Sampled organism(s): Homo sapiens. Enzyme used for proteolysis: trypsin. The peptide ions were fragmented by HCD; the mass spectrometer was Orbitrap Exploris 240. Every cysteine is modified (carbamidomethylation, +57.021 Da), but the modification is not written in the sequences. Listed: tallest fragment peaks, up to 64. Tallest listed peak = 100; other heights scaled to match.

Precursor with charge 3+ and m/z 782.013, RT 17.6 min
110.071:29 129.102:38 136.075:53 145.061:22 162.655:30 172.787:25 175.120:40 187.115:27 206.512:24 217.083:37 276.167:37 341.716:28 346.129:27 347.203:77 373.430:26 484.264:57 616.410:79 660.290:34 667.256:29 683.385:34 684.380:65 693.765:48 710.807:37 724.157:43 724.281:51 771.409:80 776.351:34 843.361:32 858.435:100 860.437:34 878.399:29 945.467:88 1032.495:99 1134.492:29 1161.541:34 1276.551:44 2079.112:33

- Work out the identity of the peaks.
  110.071 imm(H), 136.075 imm(Y), 145.061 b2, 175.120 y1, 217.083 TD internal, 276.167 y2, 346.129 b5, 347.203 y3, 484.264 y4, 660.290 b8, 684.380 y6, 771.409 y7, 776.351 precursor-NH3+++, 858.435 y8, 878.399 y17++, 945.467 y9, 1032.495 y10, 1161.541 y11, 1276.551 y12

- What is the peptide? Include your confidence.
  {"GSGGSDKAGYSTDESSSSSLHATR": "high, 99%"}

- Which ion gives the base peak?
  At m/z 858.435 the ion is y8, which denotes the last 8 residues (SSSLHATR), charge 1+.

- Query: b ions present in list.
  b2, b5 and b8.

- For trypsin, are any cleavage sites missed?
  It contains 1, located after K7.